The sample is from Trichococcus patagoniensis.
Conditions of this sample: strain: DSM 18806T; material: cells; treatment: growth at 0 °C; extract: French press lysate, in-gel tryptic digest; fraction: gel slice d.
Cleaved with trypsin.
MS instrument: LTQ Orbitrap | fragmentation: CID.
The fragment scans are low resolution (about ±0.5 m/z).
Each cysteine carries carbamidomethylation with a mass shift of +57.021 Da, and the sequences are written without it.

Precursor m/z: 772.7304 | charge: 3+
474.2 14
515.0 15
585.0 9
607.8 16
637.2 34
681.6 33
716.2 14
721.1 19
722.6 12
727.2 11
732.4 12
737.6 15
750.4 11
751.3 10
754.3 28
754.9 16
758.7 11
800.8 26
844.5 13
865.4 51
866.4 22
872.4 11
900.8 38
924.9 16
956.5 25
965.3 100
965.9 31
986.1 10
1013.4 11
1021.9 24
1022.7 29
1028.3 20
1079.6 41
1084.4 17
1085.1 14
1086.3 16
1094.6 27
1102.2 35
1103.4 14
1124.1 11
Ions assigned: y5 (474.2) | y10²⁺ (607.8) | y6 (637.2) | y17³⁺ or b17³⁺ (681.6) | b7 (716.2) | y12²⁺ (722.6) | y7-H2O (732.4) | y7 (750.4) | y13²⁺ (800.8) | y14²⁺ (844.5) | y8 (865.4) | y8+i (866.4) | b8 (872.4) | y15²⁺ (900.8) | y16²⁺ (965.3) | b16²⁺ (986.1) | y17²⁺ or b17²⁺ (1021.9) | y9 (1028.3) | y18²⁺ (1079.6) | b10 (1102.2) | b10+i (1103.4)
Suggested sequence: ASDIELSRTEWYDLYKAAGK - 99%
Modified residues: none; Precursor error: +11.2 ppm; Backbone bonds with an ion: 13 of 19; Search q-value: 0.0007; Source protein: Putative oxidoreductase (C8U37_11191, A0A2T5IJK2); Order not shown by the fragments: A1-S2, D3-I4, T9-E10, A17-K20